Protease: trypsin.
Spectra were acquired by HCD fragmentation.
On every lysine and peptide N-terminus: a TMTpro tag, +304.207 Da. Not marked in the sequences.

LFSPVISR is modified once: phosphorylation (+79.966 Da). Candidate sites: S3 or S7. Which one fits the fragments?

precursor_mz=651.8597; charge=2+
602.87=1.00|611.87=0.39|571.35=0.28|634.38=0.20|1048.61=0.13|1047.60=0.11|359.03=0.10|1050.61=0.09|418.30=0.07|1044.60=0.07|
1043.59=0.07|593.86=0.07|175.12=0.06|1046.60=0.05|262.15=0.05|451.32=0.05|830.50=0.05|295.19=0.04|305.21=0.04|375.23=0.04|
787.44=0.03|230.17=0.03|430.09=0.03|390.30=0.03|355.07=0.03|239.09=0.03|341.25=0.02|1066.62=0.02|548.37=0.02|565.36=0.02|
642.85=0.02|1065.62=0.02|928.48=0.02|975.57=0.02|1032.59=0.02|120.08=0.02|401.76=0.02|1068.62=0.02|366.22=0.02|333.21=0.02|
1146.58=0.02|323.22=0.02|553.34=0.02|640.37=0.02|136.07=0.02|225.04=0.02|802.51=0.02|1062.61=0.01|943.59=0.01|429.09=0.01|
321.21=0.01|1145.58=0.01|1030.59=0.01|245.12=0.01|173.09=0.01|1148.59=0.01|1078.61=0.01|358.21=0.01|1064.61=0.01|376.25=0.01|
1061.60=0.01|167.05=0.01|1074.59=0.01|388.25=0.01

The modified site is S3, giving LFS(ph)PVISR. y2 at 262.15, y3 at 375.23 and y5 at 571.35 can be explained by S3 but not by S7.

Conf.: 0.99
Marked peaks:
| m/z | ion |
|---|---|
| 175.12 | y1 |
| 262.15 | y2 |
| 375.23 | y3 |
| 571.35 | y5 |
| 418.30 | b1 |
| 565.36 | b2 |
| 928.48 | b5 |
| 245.12 | y2-NH3 |
| 358.21 | y3-NH3 |
| 553.34 | y5-H2O |
| 640.37 | y6-H3PO4 |
| 787.44 | y7-H3PO4 |
| 634.38 | b3-H3PO4 |
| 830.50 | b5-H3PO4 |
| 943.59 | b6-H3PO4 |
| 390.30 | a1 |
| 602.87 | p-H3PO4++ |
| 642.85 | p-H2O++ |
| 120.08 | immonium F |
| 305.21 | cleaved tag |